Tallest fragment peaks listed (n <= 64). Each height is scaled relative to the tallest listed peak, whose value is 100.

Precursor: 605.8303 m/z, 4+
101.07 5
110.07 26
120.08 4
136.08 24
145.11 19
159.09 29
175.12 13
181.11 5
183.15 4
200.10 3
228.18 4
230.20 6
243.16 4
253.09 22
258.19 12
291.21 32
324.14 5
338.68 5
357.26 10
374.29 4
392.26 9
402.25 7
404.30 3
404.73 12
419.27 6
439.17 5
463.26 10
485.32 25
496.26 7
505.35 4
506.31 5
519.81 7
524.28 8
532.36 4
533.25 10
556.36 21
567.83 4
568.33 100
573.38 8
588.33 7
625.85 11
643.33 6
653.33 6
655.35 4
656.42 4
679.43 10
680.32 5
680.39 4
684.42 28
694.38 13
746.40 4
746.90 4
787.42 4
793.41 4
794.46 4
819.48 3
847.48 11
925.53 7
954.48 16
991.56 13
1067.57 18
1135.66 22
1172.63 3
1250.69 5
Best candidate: [iTRAQ4plex]-LVQAQYWHDPIK[iTRAQ4plex]ESVYR (99%)
Modified residues: an iTRAQ 4-plex tag on the N-terminus and an iTRAQ 4-plex tag on K12 | Formula: C107[13C]6H170N28[15N]2O29 | Precursor error: +1.2 ppm | Explained intensity: 68% | Protein match: Palmitoyl-protein thioesterase 1 (Ppt1, O88531) | Residues: 180-196 | Measured neutral mass: 2419.292 Da
Peaks accounted for: 101.07 Imm-Q; 110.07 Imm-H; 136.08 Imm-Y; 145.11 intact tag; 159.09 Imm-W; 175.12 y1; 200.10 internal QA; 230.20 a1; 253.09 internal HD; 258.19 b1; 324.14 internal WH; 357.26 b2; 402.25 internal K[iTRAQ4plex]E; 439.17 internal WHD; 463.26 y6^2+; 485.32 b3; 519.81 y7^2+; 524.28 y4; 556.36 b4; 568.33 y8^2+; 625.85 y9^2+; 643.33 b9^2+; 653.33 y5; 656.42 a5; 684.42 b5; 694.38 y10^2+; 787.42 y11^2+; 819.48 a6; 847.48 b6; 925.53 y6; 1135.66 y8; 1250.69 y9

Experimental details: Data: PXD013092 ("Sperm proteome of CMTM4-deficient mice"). The sample is from Mus musculus. Recorded for this sample: material: sperm; itraq mix: Cmtm4 knockout and wild type. Protein digestion was performed with trypsin. Instrument | Q Exactive.